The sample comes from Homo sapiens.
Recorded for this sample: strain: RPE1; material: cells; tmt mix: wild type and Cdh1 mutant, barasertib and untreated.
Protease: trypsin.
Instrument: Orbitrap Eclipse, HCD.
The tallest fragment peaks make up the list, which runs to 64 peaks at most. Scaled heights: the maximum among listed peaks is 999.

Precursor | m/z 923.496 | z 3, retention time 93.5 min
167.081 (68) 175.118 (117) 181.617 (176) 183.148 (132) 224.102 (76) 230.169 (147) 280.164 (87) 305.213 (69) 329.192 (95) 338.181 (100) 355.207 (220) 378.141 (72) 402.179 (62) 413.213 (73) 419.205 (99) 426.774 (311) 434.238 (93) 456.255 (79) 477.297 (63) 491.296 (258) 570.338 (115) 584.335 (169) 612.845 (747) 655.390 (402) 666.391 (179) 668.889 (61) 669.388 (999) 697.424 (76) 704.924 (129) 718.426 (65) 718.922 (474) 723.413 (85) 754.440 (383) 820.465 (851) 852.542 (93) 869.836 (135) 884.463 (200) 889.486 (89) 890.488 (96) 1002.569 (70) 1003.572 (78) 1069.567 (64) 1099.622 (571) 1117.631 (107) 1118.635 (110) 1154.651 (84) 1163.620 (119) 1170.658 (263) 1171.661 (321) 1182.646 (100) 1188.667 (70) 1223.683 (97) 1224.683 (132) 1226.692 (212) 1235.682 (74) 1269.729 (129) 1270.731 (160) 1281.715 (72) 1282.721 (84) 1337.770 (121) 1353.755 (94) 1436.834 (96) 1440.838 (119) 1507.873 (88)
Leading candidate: (+304.21)-K(+304.21)DEWGLVAPIS(+79.97)PGPLTPM(+15.99)R
Conf.: 0.99
Chemical formula: C110[13C]14H201N26[15N]4O36PS
Calculated mass: 2767.4629 Da
Backbone bonds with an ion: 10 of 18
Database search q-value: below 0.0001
Protein's organism: Homo sapiens
Stretches of unproven order: K1-D2, P9-S11, P12-T16, P17-M18
Peak identities:
167.081 (68)[unknown] 175.118 (117)[y1] 181.617 (176)[unknown] 183.148 (132)[unknown] 224.102 (76)[unknown] 230.169 (147)[unknown] 280.164 (87)[unknown] 305.213 (69)[tag ion] 329.192 (95)[unknown] 338.181 (100)[unknown] 355.207 (220)[y3-CH4SO] 378.141 (72)[int PIS(+79.97)] 402.179 (62)[y3-NH3] 413.213 (73)[unknown] 419.205 (99)[y3] 426.774 (311)[b2²⁺] 434.238 (93)[unknown] 456.255 (79)[y4-CH4SO] 477.297 (63)[unknown] 491.296 (258)[b3²⁺] 570.338 (115)[unknown] 584.335 (169)[b4²⁺] 612.845 (747)[b5²⁺] 655.390 (402)[unknown] 666.391 (179)[y6-CH4SO] 668.889 (61)[unknown] 669.388 (999)[b6²⁺] 697.424 (76)[unknown] 704.924 (129)[unknown] 718.426 (65)[unknown] 718.922 (474)[b7²⁺] 723.413 (85)[y7-CH4SO] 754.440 (383)[b8²⁺] 820.465 (851)[y8-CH4SO] 852.542 (93)[b2] 869.836 (135)[unknown] 884.463 (200)[y8] 889.486 (89)[unknown] 890.488 (96)[unknown] 1002.569 (70)[unknown] 1003.572 (78)[unknown] 1069.567 (64)[unknown] 1099.622 (571)[unknown] 1117.631 (107)[unknown] 1118.635 (110)[unknown] 1154.651 (84)[unknown] 1163.620 (119)[y11-H3PO4] 1170.658 (263)[unknown] 1171.661 (321)[unknown] 1182.646 (100)[unknown] 1188.667 (70)[unknown] 1223.683 (97)[unknown] 1224.683 (132)[b5] 1226.692 (212)[unknown] 1235.682 (74)[unknown] 1269.729 (129)[unknown] 1270.731 (160)[unknown] 1281.715 (72)[unknown] 1282.721 (84)[unknown] 1337.770 (121)[b6] 1353.755 (94)[unknown] 1436.834 (96)[b7] 1440.838 (119)[unknown] 1507.873 (88)[b8]